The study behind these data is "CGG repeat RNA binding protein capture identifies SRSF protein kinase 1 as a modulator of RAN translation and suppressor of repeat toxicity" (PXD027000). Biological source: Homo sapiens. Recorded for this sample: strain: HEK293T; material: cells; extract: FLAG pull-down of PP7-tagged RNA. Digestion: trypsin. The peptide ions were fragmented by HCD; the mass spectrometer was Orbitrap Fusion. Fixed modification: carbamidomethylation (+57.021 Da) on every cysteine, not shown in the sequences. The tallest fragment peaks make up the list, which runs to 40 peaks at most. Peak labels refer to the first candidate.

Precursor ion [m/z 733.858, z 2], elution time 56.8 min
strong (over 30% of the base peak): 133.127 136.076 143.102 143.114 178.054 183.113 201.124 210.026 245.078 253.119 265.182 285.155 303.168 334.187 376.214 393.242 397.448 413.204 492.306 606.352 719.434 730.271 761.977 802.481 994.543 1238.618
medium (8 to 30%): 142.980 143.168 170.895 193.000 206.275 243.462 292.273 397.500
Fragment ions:
y2 265.182
y3 393.242
y4 492.306
y5 606.352
y6 719.434
y8 994.543
y10 1238.618
y1-H2O 133.127
y3-NH3 376.214
y7-CH4SO 802.481
b6-H2O 730.271
a2 201.124
Best candidate: EVDEQM[+15.9949]LNVQNK[+4.0251], probability 99%
Modifications: oxidation on M6 and a SILAC label on K12 | Calculated mass: 1465.7021 Da | Share of listed intensity explained: 43% | Neutral mass: 1465.701 Da | Stretches of unproven order: E1-V2, D3-E4, Q5-M6, N11-K12